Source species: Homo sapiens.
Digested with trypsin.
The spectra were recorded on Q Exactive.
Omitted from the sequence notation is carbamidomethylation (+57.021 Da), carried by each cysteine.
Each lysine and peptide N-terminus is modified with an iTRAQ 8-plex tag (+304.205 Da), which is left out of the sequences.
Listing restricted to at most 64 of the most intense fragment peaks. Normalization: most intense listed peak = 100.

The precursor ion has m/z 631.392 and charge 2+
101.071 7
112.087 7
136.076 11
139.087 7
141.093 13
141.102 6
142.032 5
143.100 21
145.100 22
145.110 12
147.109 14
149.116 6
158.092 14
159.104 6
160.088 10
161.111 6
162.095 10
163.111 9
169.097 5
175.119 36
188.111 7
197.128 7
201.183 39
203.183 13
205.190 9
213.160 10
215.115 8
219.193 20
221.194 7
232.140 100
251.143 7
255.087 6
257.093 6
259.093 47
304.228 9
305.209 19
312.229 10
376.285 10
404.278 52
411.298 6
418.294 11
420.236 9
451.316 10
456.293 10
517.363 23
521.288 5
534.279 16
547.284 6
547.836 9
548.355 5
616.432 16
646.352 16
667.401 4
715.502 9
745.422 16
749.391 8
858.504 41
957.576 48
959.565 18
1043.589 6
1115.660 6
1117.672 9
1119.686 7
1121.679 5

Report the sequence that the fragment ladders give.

Precursor m/z 631.392 at 2+ works out to 1260.769 Da neutral mass.

We read the y series from the C-terminus, starting from water plus a proton (19.018):
y1 175.119: +156.101 = R
y2 232.140: +57.021 = G
y(n) 547.284: +315.144 = a gap, not read here
y(n) 646.352: +99.068 = V
y(n) 745.422: +99.070 = V
y(n) 858.504: +113.082 = L/I
Final y -> MH+: 403.27 = V with the terminal +304.21

Reading from the N-terminal end, the b series starts at a proton (1.007):
b1 404.278: +403.271 = V with the terminal +304.21
b2 517.363: +113.085 = L/I
b3 616.432: +99.069 = V
b4 715.502: +99.070 = V

These steps get as far as VLVV[315.144 Da]GR, leaving the gaps open. L is written for L/I.

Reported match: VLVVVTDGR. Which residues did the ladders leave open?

VTD accounts for the 315.144 gap (calc. 315.143).
The whole peptide comes to 1260.771 Da, against 1260.769 measured.

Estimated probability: 99%
Interpreted peaks:
| m/z | ion |
|---|---|
| 175.12 | y1 |
| 232.14 | y2 |
| 547.28 | y5 |
| 646.35 | y6 |
| 745.42 | y7 |
| 858.50 | y8 |
| 404.28 | b1 |
| 517.36 | b2 |
| 616.43 | b3 |
| 715.50 | b4 |
| 158.09 | y1-NH3 |
| 215.12 | y2-NH3 |
| 376.29 | a1 |
| 312.23 | int. LVV |
| 411.30 | int. LVVV |
| 112.09 | imm. R-NH3 |